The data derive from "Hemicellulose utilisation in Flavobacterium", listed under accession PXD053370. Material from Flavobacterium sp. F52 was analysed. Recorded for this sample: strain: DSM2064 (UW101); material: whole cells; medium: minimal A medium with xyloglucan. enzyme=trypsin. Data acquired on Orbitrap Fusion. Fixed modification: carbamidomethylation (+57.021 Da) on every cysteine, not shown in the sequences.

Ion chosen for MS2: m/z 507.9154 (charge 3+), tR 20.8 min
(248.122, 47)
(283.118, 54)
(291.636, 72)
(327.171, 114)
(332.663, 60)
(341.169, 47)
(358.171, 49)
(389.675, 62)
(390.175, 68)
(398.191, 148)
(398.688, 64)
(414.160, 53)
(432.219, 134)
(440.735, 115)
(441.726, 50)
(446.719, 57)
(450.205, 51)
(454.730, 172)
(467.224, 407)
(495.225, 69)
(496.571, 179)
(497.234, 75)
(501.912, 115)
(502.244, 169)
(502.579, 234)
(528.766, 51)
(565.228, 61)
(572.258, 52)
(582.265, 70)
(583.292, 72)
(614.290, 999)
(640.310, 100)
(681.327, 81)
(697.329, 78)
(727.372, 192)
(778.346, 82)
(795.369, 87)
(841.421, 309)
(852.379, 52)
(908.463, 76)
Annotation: 614.290 [y4]; 467.224 [y3]; 841.421 [y6]; 502.579 [prec-17^3+i]; 727.372 [y5]; 454.730 [b8^2]; 502.244 [prec-17^3]; 398.191 [b7^2]; 501.912 [prec-18^3]; 795.369 [b7]; 778.346 [b7-17]; 681.327 [b6]; 697.329 [y11^2]; 908.463 [b8]; 291.636 [b5^2]; 582.265 [b5]; 495.225 [b4]; 389.675 [b7-17^2]; 565.228 [b5-17]; 283.118 [b5-17^2]; 450.205 [y3-17]; 358.171 [b3]; 248.122 [b4^2]; 341.169 [b6^2]
Rank 1: KDNHSVNLFYER
Probability: 0.90
Modified residues: none
Explained intensity: 74%
Cleavages seen: 8 of 11
Measured neutral mass: 1520.724 Da
Order not shown by the fragments: D2-N3, Y10-R12